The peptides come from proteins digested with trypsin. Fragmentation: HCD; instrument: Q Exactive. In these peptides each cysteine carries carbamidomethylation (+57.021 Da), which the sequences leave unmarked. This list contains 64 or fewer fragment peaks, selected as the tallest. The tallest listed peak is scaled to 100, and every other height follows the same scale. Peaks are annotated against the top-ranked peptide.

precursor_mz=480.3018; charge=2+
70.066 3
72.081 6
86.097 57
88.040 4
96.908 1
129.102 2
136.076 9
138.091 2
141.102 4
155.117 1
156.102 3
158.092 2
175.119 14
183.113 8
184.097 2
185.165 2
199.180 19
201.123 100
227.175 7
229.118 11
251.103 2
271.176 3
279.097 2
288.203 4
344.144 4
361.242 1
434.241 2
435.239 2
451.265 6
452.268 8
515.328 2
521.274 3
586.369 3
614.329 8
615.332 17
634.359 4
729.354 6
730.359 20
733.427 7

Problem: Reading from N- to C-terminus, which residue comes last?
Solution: K, that is, lysine.

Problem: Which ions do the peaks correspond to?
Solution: 361.242 -> y3 | 521.274 -> y4 | 634.359 -> y5 | 733.427 -> y6 | 227.175 -> b2 | 129.102 -> y1-H2O | 199.180 -> a2 | 72.081 -> immonium V | 86.097 -> immonium L/I

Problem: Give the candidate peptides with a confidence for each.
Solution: {"LLVLCTLK": "99%"}
Looks chimeric with: DLDYYLR, charge 2, m/z 479.24; its peaks: 175.119 -> y1 | 229.118 -> b2 | 288.203 -> y2 | 344.144 -> b3 | 451.265 -> y3 | 614.329 -> y4 | 729.354 -> y5